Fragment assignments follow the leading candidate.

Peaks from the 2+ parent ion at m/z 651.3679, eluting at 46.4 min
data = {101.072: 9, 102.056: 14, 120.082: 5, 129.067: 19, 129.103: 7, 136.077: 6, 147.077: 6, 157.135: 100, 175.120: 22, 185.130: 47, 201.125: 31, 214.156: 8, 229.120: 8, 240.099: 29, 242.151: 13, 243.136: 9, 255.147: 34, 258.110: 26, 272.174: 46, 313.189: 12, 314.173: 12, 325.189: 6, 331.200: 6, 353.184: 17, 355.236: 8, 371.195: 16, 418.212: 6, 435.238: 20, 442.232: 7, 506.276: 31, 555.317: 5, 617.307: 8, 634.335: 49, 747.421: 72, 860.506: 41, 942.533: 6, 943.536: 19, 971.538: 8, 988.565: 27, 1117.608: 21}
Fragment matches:
- 175.120: y1+
- 272.174: y2+
- 435.238: y3+
- 506.276: y4+
- 634.335: y5+
- 747.421: y6+
- 860.506: y7+
- 988.565: y8+
- 1117.608: y9+
- 185.130: b2+
- 314.173: b3+
- 442.232: b4+
- 555.317: b5+
- 255.147: y2-NH3+
- 418.212: y3-NH3+
- 617.307: y5-NH3+
- 971.538: y8-NH3+
- 157.135: a2+
- 214.156: QL-CO internal
- 240.099: EQ-H2O internal
- 242.151: QL internal
- 243.136: LE internal
- 258.110: EQ internal
- 313.189: LQA internal
- 353.184: LEQ-H2O internal
- 355.236: QLL internal
- 371.195: LEQ internal
- 101.072: imm. Q
- 102.056: imm. E
- 136.077: imm. Y
Call: ALEQLLQAYPR
Match confidence: firm, 99%
Other contenders: none
Molecular formula: C59H96N16O17 | Monoisotopic mass: 1300.7139 Da | Precursor error: +5.6 ppm | Matched intensity: 86% | Bond coverage: 9 of 10 | Protein: BH3-interacting domain death agonist (BID, P55957) | Precursor neutral mass: 1300.721 Da | Order taken from the database: A1-L2

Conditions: Organism(s): Homo sapiens. Recorded for this sample: clinical group: histologically normal; time: adult; material: B cells; extract: basic reversed-phase peptide fractionation; method: basic reversed-phase fractionation, LTQ Orbitrap Velos; fraction: 16. Method used for fragmentation: HCD.